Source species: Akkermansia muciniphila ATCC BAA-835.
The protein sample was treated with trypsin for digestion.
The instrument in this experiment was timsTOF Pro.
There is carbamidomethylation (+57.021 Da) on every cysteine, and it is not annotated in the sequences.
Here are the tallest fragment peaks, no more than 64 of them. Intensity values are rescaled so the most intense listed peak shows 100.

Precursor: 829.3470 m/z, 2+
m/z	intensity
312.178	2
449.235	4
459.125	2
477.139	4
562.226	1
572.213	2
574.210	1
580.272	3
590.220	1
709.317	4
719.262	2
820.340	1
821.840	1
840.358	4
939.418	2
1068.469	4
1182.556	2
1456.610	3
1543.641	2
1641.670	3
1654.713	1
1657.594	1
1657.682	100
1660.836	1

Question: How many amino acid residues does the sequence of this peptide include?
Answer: The peptide is 14 residues long.

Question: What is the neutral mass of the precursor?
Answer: Computed: 1656.679 Da. Method: (m/z − 1.00728) × 2.

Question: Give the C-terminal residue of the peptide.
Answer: Arginine [R].

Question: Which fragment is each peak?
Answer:
y2 +HR: 312.18
y3 +H: 449.24
y4 +M: 580.27
y5 +E: 709.32
y6 +M: 840.36
y7 +V: 939.42
y8 +E: 1068.47
y11 +CDI: 1456.61
y12 +S: 1543.64
b5: 477.14
b6 +I: 590.22
b7 +E: 719.26
b5-H2O: 459.13
b6-H2O: 572.21
a6: 562.23
precursor-H2O^2: 820.34
precursor: 1657.68

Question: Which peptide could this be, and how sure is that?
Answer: GGSCDIEVMEMHHR [0.99]

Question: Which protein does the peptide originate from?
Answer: 4-hydroxy-tetrahydrodipicolinate reductase (dapB, B2UMF1), residues 121 to 134.

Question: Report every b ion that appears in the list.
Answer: b5, b6 and b7.

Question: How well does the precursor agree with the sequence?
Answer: -0.7 ppm, based on a calculated m/z of 829.3476.

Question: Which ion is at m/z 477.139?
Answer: Identity of m/z 477.139: b5 - the first 5 residues (GGSCD), charge 1+.